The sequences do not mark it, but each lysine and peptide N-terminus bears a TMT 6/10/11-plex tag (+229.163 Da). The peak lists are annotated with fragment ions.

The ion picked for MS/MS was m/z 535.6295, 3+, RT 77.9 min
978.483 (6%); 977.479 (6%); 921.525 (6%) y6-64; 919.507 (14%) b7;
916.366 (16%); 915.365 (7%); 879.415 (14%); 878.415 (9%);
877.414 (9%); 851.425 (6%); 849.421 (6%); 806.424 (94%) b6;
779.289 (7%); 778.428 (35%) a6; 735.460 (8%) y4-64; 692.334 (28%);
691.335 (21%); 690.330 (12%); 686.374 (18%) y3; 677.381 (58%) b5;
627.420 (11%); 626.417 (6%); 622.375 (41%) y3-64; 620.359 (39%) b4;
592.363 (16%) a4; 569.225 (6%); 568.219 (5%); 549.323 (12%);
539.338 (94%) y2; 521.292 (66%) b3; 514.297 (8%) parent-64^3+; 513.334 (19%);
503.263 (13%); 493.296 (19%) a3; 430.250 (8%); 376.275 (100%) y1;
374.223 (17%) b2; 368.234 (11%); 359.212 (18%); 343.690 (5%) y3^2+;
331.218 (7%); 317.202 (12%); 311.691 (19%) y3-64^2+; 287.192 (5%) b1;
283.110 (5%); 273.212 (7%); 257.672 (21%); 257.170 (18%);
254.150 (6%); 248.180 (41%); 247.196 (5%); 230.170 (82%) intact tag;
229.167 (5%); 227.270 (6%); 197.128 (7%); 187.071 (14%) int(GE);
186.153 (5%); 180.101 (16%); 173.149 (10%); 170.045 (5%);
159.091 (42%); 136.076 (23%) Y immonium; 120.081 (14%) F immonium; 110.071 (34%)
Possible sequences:
1) GSFVGELM[Oxidation]YK, 0.99
Modified residues: oxidation on M8; Elemental formula: C68[13C]8H119N13[15N]2O20S; Calculated monoisotopic mass: 1603.8686 Da; Matched intensity: 61%; Cleavages seen: 9 of 9; Cleavage: one end was not made by the enzyme

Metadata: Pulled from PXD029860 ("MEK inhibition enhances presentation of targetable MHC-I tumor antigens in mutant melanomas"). Sample organism: Homo sapiens. Proteolytic enzyme: trypsin. Instrument: Orbitrap Exploris 480 (fragmentation by HCD).